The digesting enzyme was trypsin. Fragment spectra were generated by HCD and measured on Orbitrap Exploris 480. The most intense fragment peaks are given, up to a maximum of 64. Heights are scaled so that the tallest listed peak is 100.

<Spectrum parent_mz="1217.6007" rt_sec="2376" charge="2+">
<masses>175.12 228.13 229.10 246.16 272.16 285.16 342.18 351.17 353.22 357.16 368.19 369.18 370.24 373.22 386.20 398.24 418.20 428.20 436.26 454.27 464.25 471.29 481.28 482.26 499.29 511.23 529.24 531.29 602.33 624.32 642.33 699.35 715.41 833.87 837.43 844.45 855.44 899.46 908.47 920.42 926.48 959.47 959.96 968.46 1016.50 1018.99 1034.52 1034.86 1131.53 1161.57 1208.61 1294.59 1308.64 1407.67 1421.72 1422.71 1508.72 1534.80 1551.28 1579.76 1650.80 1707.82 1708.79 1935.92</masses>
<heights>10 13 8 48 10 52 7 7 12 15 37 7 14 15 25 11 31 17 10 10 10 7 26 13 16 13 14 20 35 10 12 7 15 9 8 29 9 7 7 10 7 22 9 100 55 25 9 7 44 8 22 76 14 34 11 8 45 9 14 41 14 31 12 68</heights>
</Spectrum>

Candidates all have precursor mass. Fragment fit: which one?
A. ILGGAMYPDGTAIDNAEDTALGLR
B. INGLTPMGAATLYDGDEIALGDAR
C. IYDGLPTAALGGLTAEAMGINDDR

B fits best. b and y ions with a match: 1 for A, 24 for B and 1 for C.

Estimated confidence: very strong
Explained peaks: y_1 (175.12); b_2 (228.13); y_2 (246.16); int. GLT (272.16); b_3 (285.16); int. PMGA (357.16); a_4 (370.24); int. NGLT (386.20); b_4 (398.24); y_4 (418.20); int. PMGAA (428.20); a_5 (471.29); b_5-18 (481.28); b_5-17 (482.26); b_5 (499.29); int. PMGAAT (529.24); y_5 (531.29); y_6 (602.33); y_7 (715.41); b_9-18 (837.43); y_8 (844.45); b_9 (855.44); b_10-18 (908.47); b_10 (926.48); y_19-17^2+ (959.96); y_19^2+ (968.46); y_10 (1016.50); y_20^2+ (1018.99); y_11 (1131.53); precursor-18^2+ (1208.61); y_12 (1294.59); y_13 (1407.67); y_14 (1508.72); y_15 (1579.76); y_16 (1650.80); y_17 (1707.82); y_19 (1935.92)